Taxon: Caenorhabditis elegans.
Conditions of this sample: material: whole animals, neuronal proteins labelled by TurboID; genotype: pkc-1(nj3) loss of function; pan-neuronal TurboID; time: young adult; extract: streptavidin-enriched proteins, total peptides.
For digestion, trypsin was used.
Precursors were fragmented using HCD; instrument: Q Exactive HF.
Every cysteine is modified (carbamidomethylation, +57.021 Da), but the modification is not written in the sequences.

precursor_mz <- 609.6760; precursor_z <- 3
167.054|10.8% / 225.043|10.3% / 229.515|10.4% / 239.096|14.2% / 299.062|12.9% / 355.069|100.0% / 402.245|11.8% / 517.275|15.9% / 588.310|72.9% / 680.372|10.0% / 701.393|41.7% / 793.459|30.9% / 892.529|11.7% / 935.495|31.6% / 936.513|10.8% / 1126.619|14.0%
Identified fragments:
m/z 402.245: y(3) +QVR
m/z 517.275: y(4) +D
m/z 588.310: y(5) +A
m/z 701.393: y(6) +I
m/z 935.495: y(8) +SF
m/z 680.372: b(6)
m/z 793.459: b(7) +L
m/z 892.529: b(8) +V
m/z 1126.619: b(10) +SF
Call: TPIRPDLVSFIADQVR, probability 0.90
Matched intensity: 59% | Cleavages seen: 7 of 15 | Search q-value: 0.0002 | Protein's organism: Caenorhabditis elegans | Observed mass: 1826.006 Da | Order taken from the database: T1-D6, S9-F10, Q14-R16